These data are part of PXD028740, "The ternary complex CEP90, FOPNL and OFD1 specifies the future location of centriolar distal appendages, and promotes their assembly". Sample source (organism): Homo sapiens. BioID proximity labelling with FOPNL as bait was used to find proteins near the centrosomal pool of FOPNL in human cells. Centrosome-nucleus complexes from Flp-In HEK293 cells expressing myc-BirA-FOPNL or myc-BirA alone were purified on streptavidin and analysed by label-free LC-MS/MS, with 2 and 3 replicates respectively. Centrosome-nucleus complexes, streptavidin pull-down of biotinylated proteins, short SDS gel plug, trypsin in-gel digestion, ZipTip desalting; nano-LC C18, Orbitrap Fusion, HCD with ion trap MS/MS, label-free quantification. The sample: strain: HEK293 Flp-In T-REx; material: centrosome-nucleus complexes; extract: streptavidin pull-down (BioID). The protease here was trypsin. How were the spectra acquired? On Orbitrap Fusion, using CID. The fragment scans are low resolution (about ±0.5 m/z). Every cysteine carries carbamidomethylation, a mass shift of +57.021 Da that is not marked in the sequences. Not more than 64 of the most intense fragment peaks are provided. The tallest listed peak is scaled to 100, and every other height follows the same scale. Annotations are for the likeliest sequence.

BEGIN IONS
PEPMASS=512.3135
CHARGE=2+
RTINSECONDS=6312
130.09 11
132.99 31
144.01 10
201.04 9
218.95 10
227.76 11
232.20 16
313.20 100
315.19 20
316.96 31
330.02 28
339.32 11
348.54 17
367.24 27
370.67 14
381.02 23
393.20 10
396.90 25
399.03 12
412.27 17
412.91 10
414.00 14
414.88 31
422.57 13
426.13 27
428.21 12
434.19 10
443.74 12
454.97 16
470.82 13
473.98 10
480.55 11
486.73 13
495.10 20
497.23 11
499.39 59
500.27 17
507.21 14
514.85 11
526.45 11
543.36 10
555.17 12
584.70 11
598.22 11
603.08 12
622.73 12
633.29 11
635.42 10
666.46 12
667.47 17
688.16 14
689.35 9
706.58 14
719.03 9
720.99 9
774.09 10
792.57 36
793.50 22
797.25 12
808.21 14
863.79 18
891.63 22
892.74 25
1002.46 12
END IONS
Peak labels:
- y1, 132.99
- y2, 232.20
- y5, 499.39
- y5 13C, 500.27
- b8, 792.57
- b8 13C, 793.50
- b9, 891.63
Candidates:
1. LLAQVPGLVN (confident)
Chemical formula: C47H82N12O13
Calculated mass: 1022.6124 Da
Precursor mass error: +0.0 ppm
Share of listed intensity explained: 18%
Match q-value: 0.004
Protein: Centriolar satellite-associated tubulin polyglutamylase complex regulator 1 (CSTPP1, Q9H6J7)
Position in protein: 274-283
Observed mass: 1022.612 Da
Termini: one end was not made by the enzyme